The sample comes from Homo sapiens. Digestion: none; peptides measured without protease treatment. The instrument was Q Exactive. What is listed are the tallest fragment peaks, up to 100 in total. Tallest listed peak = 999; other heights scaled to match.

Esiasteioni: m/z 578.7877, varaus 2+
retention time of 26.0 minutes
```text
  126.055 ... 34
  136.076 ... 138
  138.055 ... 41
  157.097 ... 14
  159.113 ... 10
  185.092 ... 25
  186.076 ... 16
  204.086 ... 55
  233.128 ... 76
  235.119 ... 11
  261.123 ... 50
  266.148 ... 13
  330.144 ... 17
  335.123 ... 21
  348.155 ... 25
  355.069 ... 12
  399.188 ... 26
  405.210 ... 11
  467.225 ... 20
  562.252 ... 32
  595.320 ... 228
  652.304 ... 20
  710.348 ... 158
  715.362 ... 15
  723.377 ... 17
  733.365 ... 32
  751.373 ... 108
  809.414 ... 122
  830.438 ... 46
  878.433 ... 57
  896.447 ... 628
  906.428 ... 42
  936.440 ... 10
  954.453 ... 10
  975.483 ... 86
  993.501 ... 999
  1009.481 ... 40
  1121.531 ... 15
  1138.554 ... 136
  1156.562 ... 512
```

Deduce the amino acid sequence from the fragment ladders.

A precursor at m/z 578.7877 with charge 2+ means a neutral mass of 1155.561 Da.

y ladder as read from the C-terminus, with water plus a proton (19.018) as the base:
y 467.225: +448.207 = a gap (residues unknown)
y 595.320: +128.095 = K
y 710.348: +115.028 = D
y 809.414: +99.066 = V
y 896.447: +87.033 = S
y 993.501: +97.054 = P
MH+ exceeds the last y ion by 163.07, corresponding to Y

b ladder, read from the N-terminal end, beginning with a proton (1.007):
b2 261.123: +260.116 = possibly L/I + M(+15.99), or P + Y (order not shown)
b3 348.155: +87.032 = S
b5 562.252: +214.097 = possibly D + V (order not shown)
b 975.483: +413.231 = a gap (residues unknown)
From the end of the b ladder to the whole peptide (MH+, less water): 163.07 = Y

From b 975.483, y 467.225 and the neutral mass: 285.13 = possibly E + R, or V + W (order not shown)

Putting the steps together: YPSVDK<285.13>Y. This is not a full sequence.

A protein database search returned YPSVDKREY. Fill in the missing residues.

Gap 285.13 -> RE (285.144)
Its calculated mass is 1155.556 Da, and the precursor gives 1155.561.

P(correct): 99%
Ion assignments: y8 993.501 | y7 896.447 | prec 1156.562 | y4 595.320 | y5 710.348 | imm Y 136.076 | y6 809.414 | b8 975.483 | a2 233.128 | y7-18 878.433 | b2 261.123 | b5 562.252 | int(PSVD) 399.188 | int(PS) 185.092 | b3 348.155 | y3 467.225 | b3-18 330.144 | int(PS-28) 157.097 | y6^2 405.210